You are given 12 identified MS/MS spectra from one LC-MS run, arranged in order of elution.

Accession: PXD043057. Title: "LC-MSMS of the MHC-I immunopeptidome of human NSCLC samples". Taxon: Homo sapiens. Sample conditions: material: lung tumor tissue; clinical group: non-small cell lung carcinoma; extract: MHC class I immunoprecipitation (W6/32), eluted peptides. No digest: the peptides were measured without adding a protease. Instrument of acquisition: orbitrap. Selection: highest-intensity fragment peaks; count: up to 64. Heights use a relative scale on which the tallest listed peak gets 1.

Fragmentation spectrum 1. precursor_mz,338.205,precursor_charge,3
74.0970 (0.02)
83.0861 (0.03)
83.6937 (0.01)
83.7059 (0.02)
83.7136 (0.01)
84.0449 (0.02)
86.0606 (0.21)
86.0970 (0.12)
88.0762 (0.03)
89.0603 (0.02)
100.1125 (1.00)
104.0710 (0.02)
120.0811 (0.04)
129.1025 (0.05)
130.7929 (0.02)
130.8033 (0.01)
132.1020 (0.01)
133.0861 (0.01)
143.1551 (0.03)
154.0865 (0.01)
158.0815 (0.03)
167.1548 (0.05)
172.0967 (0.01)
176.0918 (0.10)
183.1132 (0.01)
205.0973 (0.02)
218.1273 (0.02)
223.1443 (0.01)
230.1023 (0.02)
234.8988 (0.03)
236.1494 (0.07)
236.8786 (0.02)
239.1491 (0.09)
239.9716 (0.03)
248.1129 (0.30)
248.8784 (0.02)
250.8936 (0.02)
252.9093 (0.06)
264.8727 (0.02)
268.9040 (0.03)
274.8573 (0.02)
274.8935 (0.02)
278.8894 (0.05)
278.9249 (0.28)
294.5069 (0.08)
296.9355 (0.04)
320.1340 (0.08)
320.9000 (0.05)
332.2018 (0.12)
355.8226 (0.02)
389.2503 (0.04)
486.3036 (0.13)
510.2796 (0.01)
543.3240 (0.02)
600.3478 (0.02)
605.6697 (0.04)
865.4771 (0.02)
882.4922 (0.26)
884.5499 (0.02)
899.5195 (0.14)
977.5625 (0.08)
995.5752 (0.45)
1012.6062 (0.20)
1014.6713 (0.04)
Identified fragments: 132.1020: y1 +L; 389.2503: y3 +TR; 486.3036: y4 +P; 543.3240: y5 +G; 600.3478: y6 +G; 884.5499: y8 +RK; 510.2796: b5-NH3; 332.2018: precursor-H2O^3; 1012.6062: precursor; 84.0449: imm(Q-NH3); 86.0970: imm(L/I)
Top candidate: QRKGGPTRL (90%)
Formula: C42H77N17O12 | Cleavages seen: 6 of 8 | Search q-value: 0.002 | From protein: C-Maf-inducing protein (CMIP, Q8IY22) | Residues: 633-641 | Species: Homo sapiens | Residues whose order the peaks leave open: R2-K3, T7-R8

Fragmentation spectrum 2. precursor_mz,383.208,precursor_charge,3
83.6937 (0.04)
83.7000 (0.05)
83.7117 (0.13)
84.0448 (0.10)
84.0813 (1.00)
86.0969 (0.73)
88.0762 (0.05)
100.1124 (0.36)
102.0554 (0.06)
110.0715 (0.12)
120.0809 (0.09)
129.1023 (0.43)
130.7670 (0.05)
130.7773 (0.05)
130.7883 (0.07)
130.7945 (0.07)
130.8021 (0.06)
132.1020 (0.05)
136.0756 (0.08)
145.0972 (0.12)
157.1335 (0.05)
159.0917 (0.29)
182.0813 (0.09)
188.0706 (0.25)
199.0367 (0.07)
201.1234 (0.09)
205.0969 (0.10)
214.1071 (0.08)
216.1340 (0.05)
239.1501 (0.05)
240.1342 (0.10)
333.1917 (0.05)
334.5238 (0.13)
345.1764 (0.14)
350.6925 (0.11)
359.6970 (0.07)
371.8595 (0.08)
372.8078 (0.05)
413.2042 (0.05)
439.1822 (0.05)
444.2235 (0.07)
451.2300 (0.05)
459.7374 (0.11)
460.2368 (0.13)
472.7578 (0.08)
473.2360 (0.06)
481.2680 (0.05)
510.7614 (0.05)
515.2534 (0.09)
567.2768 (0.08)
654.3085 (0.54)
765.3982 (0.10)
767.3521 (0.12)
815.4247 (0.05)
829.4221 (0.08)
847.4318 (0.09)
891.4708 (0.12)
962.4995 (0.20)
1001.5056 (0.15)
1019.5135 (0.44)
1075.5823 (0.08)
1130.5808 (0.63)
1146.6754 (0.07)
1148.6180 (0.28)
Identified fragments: 205.0969: y1 +W; 333.1917: y2 +K; 359.6970: y5^2 +EKQ; 847.4318: y6 +E; 459.7374: y7^2 +A; 1019.5135: y8 +T; 815.4247: b7; 444.2235: y3-NH3; 350.6925: y5-H2O^2; 829.4221: y6-H2O; 1001.5056: y8-H2O; 413.2042: b4-NH3; 84.0448: imm(E-H2O); 84.0813: imm(K-NH3); 102.0554: imm(E); 159.0917: imm(W); 460.2368: y7^2 13C
Top candidate: KTAEEKQKW (99%)
Formula: C51H82N14O16 | Cleavages seen: 6 of 8 | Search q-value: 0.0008 | From protein: Phosphatidylinositol 3,4,5-trisphosphate-dependent Rac exchanger 1 protein (PREX1, Q8TCU6) | Residues: 375-383 | Species: Homo sapiens | Residues whose order the peaks leave open: E5-Q7

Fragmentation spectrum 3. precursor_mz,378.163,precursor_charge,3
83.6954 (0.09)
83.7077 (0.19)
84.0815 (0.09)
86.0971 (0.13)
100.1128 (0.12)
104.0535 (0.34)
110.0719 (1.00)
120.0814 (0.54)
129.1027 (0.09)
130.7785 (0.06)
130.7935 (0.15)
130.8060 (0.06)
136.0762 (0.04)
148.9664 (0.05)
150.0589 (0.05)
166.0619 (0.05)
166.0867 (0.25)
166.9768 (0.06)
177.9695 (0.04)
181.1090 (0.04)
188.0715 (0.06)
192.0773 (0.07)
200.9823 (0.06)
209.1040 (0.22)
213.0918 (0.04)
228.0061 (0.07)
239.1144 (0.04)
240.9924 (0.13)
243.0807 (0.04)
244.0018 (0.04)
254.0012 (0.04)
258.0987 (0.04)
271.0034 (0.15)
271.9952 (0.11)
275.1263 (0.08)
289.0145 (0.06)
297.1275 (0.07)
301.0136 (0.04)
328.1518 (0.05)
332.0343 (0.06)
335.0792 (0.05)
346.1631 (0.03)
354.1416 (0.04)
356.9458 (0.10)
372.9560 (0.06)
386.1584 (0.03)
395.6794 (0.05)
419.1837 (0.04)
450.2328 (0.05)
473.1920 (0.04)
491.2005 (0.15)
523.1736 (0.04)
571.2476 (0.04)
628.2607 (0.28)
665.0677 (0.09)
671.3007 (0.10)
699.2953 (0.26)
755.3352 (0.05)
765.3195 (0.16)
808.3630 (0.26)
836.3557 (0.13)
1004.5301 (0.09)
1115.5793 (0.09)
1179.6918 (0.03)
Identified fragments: 166.0867: y1 +F; 297.1275: y2 +M; 571.2476: y4 +HH; 209.1040: b2 +AH; 346.1631: b3 +H; 699.2953: b6 +TDH; 836.3557: b7 +H; 328.1518: b3-H2O; 181.1090: a2; 671.3007: a6; 808.3630: a7; 239.1144: internal HT; 275.1263: internal HH; 354.1416: internal HTD; 491.2005: internal HHTD; 104.0535: imm(M); 110.0719: imm(H); 120.0814: imm(F)
Top candidate: AHHTDHHMF (99%)
Formula: C49H65N17O13S | Cleavages seen: 6 of 8 | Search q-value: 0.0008 | From protein: Lathosterol oxidase (SC5D, O75845) | Residues: 227-235 | Species: Homo sapiens | Residues whose order the peaks leave open: A1-H2, T4-D5

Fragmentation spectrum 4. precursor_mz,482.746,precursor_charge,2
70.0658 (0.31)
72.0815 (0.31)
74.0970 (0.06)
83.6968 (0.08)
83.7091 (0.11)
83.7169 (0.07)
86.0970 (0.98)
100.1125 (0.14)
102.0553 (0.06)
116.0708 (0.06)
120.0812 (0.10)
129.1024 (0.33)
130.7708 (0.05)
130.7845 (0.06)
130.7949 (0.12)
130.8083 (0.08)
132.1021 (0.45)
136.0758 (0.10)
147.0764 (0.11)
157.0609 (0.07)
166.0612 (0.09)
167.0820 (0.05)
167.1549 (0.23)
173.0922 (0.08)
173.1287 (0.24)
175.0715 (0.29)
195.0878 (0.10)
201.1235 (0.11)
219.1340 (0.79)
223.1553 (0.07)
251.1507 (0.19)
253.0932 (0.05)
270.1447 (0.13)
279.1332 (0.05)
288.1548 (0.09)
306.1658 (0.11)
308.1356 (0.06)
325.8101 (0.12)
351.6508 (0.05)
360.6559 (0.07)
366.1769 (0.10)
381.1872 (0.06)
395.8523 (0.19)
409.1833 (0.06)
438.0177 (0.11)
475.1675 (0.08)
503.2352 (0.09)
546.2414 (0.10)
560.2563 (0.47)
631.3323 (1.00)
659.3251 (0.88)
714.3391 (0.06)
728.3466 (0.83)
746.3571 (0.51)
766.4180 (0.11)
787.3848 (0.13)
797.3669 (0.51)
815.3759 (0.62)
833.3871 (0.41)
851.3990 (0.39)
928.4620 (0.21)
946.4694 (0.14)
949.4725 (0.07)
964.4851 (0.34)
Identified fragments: 132.1021: y1 +L; 219.1340: y2 +S; 306.1658: y3 +S; 714.3391: y7; 851.3990: y8 +H; 251.1507: b2 +LH; 366.1769: b3 +D; 503.2352: b4 +H; 560.2563: b5 +G; 659.3251: b6 +V; 746.3571: b7 +S; 833.3871: b8 +S; 201.1235: y2-H2O; 288.1548: y3-H2O; 728.3466: b7-H2O; 815.3759: b8-H2O; 223.1553: a2; 631.3323: a6; 964.4851: precursor; 147.0764: internal SS-CO; 157.0609: internal SS-H2O; 175.0715: internal SS; 195.0878: internal HG; 253.0932: internal HD; 381.1872: internal HGVS; 409.1833: internal DHGV; 72.0815: imm(V); 86.0970: imm(L/I)
Top candidate: LHDHGVSSL (99%)
Formula: C41H65N13O14 | Cleavages seen: 8 of 8 | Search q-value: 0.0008 | From protein: TIP41-like protein (TIPRL, O75663) | Residues: 160-168 | Species: Homo sapiens | Residues whose order the peaks leave open: none

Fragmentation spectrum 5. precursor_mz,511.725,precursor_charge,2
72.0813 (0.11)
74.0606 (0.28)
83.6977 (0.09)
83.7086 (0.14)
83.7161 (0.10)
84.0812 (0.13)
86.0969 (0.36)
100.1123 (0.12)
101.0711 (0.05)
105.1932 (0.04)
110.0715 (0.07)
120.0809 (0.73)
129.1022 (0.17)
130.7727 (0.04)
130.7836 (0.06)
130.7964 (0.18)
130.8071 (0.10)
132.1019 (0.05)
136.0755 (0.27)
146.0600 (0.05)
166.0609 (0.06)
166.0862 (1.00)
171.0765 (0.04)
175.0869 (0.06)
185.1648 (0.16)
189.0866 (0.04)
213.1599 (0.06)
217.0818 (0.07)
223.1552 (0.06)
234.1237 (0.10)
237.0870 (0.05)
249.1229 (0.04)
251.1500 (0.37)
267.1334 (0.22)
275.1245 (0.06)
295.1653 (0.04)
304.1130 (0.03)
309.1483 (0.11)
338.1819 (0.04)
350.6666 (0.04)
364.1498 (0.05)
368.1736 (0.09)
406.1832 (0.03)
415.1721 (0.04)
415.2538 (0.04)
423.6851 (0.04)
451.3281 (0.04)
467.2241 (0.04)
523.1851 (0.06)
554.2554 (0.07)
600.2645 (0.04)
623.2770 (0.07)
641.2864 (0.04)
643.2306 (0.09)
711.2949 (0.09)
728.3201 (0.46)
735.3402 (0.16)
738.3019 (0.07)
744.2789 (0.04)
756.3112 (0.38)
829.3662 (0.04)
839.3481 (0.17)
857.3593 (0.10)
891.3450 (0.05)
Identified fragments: 166.0862: y1 +F; 267.1334: y2 +T; 251.1500: b2 +IH; 338.1819: b3 +S; 467.2241: b4 +E; 554.2554: b5 +S; 641.2864: b6 +S; 756.3112: b7 +D; 857.3593: b8 +T; 249.1229: y2-H2O; 364.1498: y3-H2O; 891.3450: y8-H2O; 623.2770: b6-H2O; 738.3019: b7-H2O; 839.3481: b8-H2O; 223.1552: a2; 728.3201: a7; 829.3662: a8; 189.0866: internal SE-CO; 217.0818: internal SE; 304.1130: internal SES; 74.0606: imm(T); 86.0969: imm(L/I); 110.0715: imm(H); 120.0809: imm(F)
Top candidate: IHSESSDTF (99%)
Formula: C43H63N11O18 | Cleavages seen: 7 of 8 | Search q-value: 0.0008 | From protein: Phosphatidate phosphatase LPIN1 (LPIN1, Q14693) | Residues: 310-318 | Species: Homo sapiens | Residues whose order the peaks leave open: I1-H2

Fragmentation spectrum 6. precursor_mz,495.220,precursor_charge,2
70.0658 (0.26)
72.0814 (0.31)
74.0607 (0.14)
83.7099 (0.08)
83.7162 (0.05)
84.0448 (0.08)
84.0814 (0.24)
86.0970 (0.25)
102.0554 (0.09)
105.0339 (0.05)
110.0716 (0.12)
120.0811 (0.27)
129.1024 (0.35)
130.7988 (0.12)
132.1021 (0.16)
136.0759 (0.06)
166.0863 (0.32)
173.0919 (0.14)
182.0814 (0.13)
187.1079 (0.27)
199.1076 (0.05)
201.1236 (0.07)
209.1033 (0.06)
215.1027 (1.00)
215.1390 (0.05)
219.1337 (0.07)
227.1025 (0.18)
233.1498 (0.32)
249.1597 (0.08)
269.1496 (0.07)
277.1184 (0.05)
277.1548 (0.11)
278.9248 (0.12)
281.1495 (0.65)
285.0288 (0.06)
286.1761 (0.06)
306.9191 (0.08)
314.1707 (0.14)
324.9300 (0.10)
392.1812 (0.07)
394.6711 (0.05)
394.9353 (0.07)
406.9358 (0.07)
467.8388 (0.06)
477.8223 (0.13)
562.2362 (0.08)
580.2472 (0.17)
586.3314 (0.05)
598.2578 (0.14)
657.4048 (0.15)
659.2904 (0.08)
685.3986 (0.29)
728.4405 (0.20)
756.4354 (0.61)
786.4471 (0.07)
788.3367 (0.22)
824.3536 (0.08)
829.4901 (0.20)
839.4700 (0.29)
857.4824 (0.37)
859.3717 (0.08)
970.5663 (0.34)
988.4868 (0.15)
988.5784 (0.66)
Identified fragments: 166.0863: y1 +F; 392.1812: y3 +PE; 209.1033: b2 +AH; 598.2578: b6; 824.3536: b8 +PE; 277.1184: y2-H2O; 580.2472: b6-H2O; 70.0658: imm(P); 84.0448: imm(E-H2O); 102.0554: imm(E); 110.0716: imm(H); 120.0811: imm(F)
Top candidate: AHSQSSPEF (90%)
Formula: C42H60N12O16 | Cleavages seen: 3 of 8 | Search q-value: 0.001 | From protein: Ras and Rab interactor 3 (RIN3, Q8TB24) | Residues: 519-527 | Species: Homo sapiens | Residues whose order the peaks leave open: A1-H2, S3-S6, P7-E8

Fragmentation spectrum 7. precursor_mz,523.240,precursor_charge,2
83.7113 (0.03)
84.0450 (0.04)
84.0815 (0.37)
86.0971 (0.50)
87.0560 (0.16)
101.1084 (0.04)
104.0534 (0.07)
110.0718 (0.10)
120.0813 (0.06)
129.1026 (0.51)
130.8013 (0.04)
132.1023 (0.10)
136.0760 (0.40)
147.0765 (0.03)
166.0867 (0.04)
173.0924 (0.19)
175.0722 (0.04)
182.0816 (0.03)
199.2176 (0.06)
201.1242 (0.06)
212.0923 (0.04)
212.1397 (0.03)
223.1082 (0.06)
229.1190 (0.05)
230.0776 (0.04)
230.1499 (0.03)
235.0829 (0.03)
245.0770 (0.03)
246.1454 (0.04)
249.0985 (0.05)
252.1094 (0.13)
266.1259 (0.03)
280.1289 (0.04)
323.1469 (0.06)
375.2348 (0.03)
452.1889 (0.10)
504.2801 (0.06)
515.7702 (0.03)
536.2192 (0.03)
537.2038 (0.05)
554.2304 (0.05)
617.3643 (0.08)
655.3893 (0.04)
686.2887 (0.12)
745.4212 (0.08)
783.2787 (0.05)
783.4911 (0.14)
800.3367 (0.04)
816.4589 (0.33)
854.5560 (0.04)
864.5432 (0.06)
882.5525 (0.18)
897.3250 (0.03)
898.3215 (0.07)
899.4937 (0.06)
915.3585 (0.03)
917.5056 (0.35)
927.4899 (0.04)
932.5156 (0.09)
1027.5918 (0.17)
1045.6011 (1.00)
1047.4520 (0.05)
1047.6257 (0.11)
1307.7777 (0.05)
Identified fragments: 132.1023: y1 +L; 246.1454: y2 +N; 252.1094: b2 +NH; 323.1469: b3 +A; 452.1889: b4 +E; 686.2887: b6 +AY; 800.3367: b7 +N; 229.1190: y2-NH3; 235.0829: b2-NH3; 87.0560: a1; 84.0450: imm(E-H2O); 86.0971: imm(L/I); 110.0718: imm(H); 136.0760: imm(Y)
Top candidate: NHAEAYNNL (99%)
Formula: C44H64N14O16 | Cleavages seen: 6 of 8 | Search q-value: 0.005 | From protein: Tetratricopeptide repeat protein 8 (TTC8, Q8TAM2) | Residues: 455-463 | Species: Homo sapiens | Residues whose order the peaks leave open: N1-H2, A5-Y6

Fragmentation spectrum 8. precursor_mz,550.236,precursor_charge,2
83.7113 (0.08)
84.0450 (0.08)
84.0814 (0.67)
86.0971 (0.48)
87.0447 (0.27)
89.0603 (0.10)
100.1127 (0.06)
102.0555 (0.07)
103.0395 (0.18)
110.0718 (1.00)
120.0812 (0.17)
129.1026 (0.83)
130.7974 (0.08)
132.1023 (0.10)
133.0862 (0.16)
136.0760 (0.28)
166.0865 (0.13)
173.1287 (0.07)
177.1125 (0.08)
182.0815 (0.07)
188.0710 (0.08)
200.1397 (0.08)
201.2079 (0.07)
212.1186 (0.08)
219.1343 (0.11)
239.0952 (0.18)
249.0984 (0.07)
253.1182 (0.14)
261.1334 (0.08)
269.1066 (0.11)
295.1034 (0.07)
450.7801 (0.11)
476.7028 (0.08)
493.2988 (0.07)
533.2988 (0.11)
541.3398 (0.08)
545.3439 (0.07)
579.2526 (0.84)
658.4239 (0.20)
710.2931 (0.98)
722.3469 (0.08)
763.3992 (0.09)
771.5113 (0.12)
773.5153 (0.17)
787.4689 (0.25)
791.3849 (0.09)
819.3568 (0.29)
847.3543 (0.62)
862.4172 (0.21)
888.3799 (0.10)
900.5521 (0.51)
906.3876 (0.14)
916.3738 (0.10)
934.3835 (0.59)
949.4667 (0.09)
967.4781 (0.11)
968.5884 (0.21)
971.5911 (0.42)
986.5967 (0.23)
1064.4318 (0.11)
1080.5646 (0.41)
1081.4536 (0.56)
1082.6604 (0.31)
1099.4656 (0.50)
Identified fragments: 166.0865: y1 +F; 253.1182: y2 +S; 579.2526: b5; 710.2931: b6 +M; 847.3543: b7 +H; 934.3835: b8 +S; 916.3738: b8-H2O; 819.3568: a7; 906.3876: a8; 1099.4656: precursor; 110.0718: imm(H); 120.0812: imm(F); 136.0760: imm(Y)
Top candidate: RSYGDMHSF (98%)
Formula: C47H66N14O15S | Cleavages seen: 4 of 8 | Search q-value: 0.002 | From protein: Tribbles homolog 2 (TRIB2, Q92519) | Residues: 132-140 | Species: Homo sapiens | Residues whose order the peaks leave open: R1-D5
Probably co-isolated: KALELERKL/2 at m/z 550.35, with 132.1023: y1; 200.1397: b2; 545.3439: y4; 658.4239: y5; 787.4689: y6; 900.5521: y7; 968.5884: b8; 971.5911: y8

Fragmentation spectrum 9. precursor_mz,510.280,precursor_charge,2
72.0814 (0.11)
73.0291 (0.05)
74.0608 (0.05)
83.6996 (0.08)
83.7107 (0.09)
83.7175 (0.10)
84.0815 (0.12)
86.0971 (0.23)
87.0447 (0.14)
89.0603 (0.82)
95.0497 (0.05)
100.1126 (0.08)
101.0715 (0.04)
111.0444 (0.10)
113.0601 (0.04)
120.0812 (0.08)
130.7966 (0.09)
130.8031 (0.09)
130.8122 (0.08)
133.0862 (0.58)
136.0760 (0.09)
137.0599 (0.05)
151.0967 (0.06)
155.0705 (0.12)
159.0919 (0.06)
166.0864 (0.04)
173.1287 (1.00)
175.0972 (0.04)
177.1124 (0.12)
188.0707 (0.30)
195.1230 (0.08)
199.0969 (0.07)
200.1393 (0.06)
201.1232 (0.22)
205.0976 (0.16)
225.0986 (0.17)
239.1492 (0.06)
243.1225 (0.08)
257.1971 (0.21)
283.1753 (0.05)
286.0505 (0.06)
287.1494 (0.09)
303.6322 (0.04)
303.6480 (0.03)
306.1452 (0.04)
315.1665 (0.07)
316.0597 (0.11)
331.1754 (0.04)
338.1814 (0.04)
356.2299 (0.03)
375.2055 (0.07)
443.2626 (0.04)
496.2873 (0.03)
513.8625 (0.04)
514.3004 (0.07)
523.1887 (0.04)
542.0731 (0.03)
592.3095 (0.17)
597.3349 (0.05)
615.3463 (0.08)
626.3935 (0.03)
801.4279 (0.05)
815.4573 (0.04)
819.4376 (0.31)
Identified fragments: 205.0976: y1 +W; 306.1452: y2 +T; 592.3095: y5 +KSA; 819.4376: y7 +NL; 201.1232: b2 +TV; 315.1665: b3 +N; 815.4573: b8; 801.4279: y7-H2O; 74.0608: a1; 173.1287: a2; 356.2299: internal NLK; 443.2626: internal NLKS; 72.0814: imm(V); 84.0815: imm(K-NH3); 86.0971: imm(L/I); 159.0919: imm(W)
Top candidate: TVNLKSATW (98%)
Formula: C46H74N12O14 | Cleavages seen: 5 of 8 | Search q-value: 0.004 | From protein: Endothelial PAS domain-containing protein 1 (EPAS1, Q99814) | Residues: 182-190 | Species: Homo sapiens | Residues whose order the peaks leave open: T1-V2, K5-A7

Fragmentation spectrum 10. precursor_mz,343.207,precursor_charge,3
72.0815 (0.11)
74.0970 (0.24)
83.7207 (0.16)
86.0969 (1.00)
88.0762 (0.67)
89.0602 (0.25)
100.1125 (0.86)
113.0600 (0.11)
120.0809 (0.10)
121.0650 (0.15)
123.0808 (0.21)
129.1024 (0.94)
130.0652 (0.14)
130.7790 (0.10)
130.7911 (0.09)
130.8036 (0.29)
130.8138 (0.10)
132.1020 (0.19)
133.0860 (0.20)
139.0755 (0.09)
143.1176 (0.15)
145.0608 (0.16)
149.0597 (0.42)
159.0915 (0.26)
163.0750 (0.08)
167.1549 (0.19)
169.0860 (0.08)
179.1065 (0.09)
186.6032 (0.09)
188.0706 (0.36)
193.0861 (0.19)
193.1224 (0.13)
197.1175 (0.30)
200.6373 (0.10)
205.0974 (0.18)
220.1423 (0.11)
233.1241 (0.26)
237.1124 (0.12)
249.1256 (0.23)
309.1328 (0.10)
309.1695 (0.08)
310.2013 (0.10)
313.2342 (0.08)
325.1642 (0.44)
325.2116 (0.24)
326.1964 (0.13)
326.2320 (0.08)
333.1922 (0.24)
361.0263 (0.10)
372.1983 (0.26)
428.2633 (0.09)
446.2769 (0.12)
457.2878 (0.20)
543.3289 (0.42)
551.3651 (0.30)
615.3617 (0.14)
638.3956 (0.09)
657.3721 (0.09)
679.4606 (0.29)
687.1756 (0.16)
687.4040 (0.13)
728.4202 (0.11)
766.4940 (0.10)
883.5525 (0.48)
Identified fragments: 205.0974: y1 +W; 333.1922: y2 +K; 446.2769: y3 +L; 543.3289: y4 +P; 883.5525: y7 +ARL; 145.0608: b2 +GS; 372.1983: b4 +AR; 186.6032: b4^2; 428.2633: y3-H2O; 86.0969: imm(L/I); 159.0915: imm(W)
Top candidate: GSARLPLKW (99%)
Formula: C48H78N14O11 | Cleavages seen: 6 of 8 | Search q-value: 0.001 | From protein: Vascular endothelial growth factor receptor 3 (FLT4, P35916) | Residues: 1072-1080 | Species: Homo sapiens | Residues whose order the peaks leave open: G1-S2, A3-R4

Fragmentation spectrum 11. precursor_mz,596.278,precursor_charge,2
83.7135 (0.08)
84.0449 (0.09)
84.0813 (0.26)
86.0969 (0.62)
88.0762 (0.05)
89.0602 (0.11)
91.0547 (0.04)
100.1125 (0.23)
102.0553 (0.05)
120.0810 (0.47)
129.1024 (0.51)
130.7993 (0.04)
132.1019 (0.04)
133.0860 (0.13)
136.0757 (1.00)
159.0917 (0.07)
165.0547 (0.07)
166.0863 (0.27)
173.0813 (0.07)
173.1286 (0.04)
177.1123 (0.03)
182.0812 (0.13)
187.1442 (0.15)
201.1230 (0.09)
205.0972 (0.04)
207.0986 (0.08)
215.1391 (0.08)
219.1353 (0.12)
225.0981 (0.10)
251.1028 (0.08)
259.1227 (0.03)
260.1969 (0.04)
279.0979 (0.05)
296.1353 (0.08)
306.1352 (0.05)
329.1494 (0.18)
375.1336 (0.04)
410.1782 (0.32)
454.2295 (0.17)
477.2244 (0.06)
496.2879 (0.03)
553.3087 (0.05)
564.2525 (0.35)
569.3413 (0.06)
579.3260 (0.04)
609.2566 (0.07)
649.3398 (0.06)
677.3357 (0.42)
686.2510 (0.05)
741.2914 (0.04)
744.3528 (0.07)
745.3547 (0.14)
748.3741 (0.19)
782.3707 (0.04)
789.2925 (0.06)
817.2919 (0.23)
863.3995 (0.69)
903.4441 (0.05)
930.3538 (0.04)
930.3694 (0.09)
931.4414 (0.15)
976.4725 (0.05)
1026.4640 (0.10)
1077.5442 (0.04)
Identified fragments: 166.0863: y1 +F; 329.1494: y2 +Y; 782.3707: y7; 225.0981: b2 +SH; 296.1353: b3 +A; 410.1782: b4 +N; 564.2525: b6 +PG; 677.3357: b7 +L; 748.3741: b8 +A; 863.3995: b9 +D; 1026.4640: b10 +Y; 649.3398: a7; 251.1028: internal DY-CO; 279.0979: internal DY; 454.2295: internal PGLAD; 86.0969: imm(L/I); 120.0810: imm(F); 136.0757: imm(Y)
Top candidate: SHANPGLADYF (99%)
Formula: C54H74N14O17 | Cleavages seen: 8 of 10 | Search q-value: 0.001 | From protein: Histone-lysine N-methyltransferase MECOM (MECOM, Q03112) | Residues: 460-470 | Species: Homo sapiens | Residues whose order the peaks leave open: S1-H2, P5-G6

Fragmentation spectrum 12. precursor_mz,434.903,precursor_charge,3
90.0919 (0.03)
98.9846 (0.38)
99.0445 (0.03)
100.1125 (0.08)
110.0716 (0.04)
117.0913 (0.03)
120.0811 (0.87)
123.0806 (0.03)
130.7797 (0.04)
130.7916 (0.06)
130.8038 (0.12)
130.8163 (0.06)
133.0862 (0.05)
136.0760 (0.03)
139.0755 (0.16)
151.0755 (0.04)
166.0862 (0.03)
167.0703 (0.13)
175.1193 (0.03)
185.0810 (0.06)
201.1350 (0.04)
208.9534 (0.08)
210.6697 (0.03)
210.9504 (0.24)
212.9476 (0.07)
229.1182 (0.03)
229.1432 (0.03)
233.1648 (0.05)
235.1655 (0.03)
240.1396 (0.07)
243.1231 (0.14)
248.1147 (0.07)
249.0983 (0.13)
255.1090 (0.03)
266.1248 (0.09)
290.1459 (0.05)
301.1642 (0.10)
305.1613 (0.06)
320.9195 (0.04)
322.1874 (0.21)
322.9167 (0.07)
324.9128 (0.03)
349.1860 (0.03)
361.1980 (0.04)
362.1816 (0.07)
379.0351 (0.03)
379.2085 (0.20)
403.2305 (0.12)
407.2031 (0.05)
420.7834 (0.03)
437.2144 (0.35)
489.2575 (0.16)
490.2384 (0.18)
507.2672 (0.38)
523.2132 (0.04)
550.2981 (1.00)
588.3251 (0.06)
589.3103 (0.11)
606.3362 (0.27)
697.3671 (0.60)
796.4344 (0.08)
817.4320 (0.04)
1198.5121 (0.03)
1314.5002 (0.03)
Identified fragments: 166.0862: y1 +F; 322.1874: y2 +R; 437.2144: y3 +D; 550.2981: y4 +I; 697.3671: y5 +F; 349.1860: y5^2; 796.4344: y6 +V; 266.1248: b2 +QH; 379.2085: b3 +I; 507.2672: b4 +Q; 606.3362: b5 +V; 305.1613: y2-NH3; 248.1147: b2-H2O; 249.0983: b2-NH3; 361.1980: b3-H2O; 362.1816: b3-NH3; 489.2575: b4-H2O; 490.2384: b4-NH3; 588.3251: b5-H2O; 589.3103: b5-NH3; 229.1182: internal ID; 110.0716: imm(H); 120.0811: imm(F)
Top candidate: QHIQVFIDRF (99%)
Formula: C61H91N17O15 | Cleavages seen: 8 of 9 | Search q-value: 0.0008 | From protein: ATP-binding cassette sub-family F member 3 (ABCF3, Q9NUQ8) | Residues: 435-444 | Species: Homo sapiens | Residues whose order the peaks leave open: Q1-H2